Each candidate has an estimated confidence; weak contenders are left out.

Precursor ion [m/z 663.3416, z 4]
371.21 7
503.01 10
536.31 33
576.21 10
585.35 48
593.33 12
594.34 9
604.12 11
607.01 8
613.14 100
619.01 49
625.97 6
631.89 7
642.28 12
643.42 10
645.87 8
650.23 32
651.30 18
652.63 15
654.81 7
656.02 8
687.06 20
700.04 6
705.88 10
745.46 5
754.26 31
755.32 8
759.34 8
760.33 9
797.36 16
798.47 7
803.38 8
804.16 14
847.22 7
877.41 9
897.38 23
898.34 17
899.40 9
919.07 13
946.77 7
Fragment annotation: 536.31 = y4; 593.33 = y5; 650.23 = y6; 797.36 = y7; 897.38 = y16^2; 946.77 = y17^2; 759.34 = b5; 754.26 = b12^2; 803.38 = b13^2; 877.41 = b14^2; 585.35 = b14^3; 619.01 = b15^3; 705.88 = b18^3; 760.33 = b19^3; 576.21 = y5-NH3; 503.01 = b12^3 or y13^3; 642.28 = b4-H2O or b10^2; 651.30 = y6 isotope; 798.47 = y7 isotope
Top hit: (tmt)-DTLTVVTADHSHVFTFGGYTPR (confidence 0.99)
Modified residues: a TMT 6/10/11-plex tag on the N-terminus | Molecular formula: C117[13C]4H181N30[15N]O36 | Calculated monoisotopic mass: 2649.3390 Da | Cleavages seen: 10 of 21 | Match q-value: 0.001 | Precursor neutral mass: 2649.337 Da

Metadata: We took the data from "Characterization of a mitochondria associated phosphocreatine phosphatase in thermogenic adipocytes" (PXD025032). The sample was obtained from Mus musculus. The digesting enzyme was trypsin. MS/MS on Orbitrap Fusion Lumos, fragmentation by CID. The fragment scans are low resolution (about ±0.5 m/z).